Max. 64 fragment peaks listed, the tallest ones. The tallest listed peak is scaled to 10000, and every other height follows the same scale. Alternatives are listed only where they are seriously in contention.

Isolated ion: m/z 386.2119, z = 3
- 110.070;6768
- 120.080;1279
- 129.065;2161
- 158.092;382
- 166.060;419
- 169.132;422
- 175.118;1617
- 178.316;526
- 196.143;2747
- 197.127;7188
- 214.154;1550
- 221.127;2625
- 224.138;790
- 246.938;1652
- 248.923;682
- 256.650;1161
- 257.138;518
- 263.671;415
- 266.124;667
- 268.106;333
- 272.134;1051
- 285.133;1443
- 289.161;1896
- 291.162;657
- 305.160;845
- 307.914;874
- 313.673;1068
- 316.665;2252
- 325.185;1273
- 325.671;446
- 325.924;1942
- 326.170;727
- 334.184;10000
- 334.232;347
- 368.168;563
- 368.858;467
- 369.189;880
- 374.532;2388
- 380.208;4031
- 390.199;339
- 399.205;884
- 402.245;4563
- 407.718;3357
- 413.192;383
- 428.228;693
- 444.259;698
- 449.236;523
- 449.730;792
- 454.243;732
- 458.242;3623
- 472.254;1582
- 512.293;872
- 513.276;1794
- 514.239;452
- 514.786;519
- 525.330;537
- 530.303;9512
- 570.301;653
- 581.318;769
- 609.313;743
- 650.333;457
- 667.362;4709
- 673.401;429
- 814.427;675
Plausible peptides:
- QITFHQINR [99%]
Formula: C51H81N17O14
Precursor mass error: -0.9 ppm
Share of listed intensity explained: 67%
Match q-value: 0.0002
Peak annotations: 175.12 [y1 +R]; 289.16 [y2 +N]; 402.25 [y3 +I]; 530.30 [y4 +Q]; 667.36 [y5 +H]; 334.18 [y5^2]; 814.43 [y6 +F]; 407.72 [y6^2]; 458.24 [y7^2 +T]; 514.79 [y8^2 +I]; 158.09 [y1-NH3]; 272.13 [y2-NH3]; 512.29 [y4-H2O]; 513.28 [y4-NH3]; 650.33 [y5-NH3]; 325.67 [y5-NH3^2]; 399.21 [y6-NH3^2]; 449.24 [y7-H2O^2]; 449.73 [y7-NH3^2]; 224.14 [b2-H2O]; 325.19 [b3-H2O]; 326.17 [b3-NH3]; 472.25 [b4-H2O]; 609.31 [b5-H2O]; 305.16 [b5-H2O^2]; 369.19 [b6-H2O^2]; 214.15 [a2]; 380.21 [precursor-H2O^3]; 257.14 [internal FH-CO]; 266.12 [internal HQ]; 285.13 [internal FH]; 413.19 [internal FHQ]; 514.24 [internal TFHQ]; 110.07 [immonium H]; 120.08 [immonium F]

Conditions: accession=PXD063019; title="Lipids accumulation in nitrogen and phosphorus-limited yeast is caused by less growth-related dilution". Organisms in this study: Yarrowia lipolytica and Rhodotorula toruloides. Sample details: strain: IFO0880; material: cells; method: label-free data-dependent acquisition, Orbitrap Fusion Lumos. The proteins underwent trypsin digestion. Dissociation method: HCD.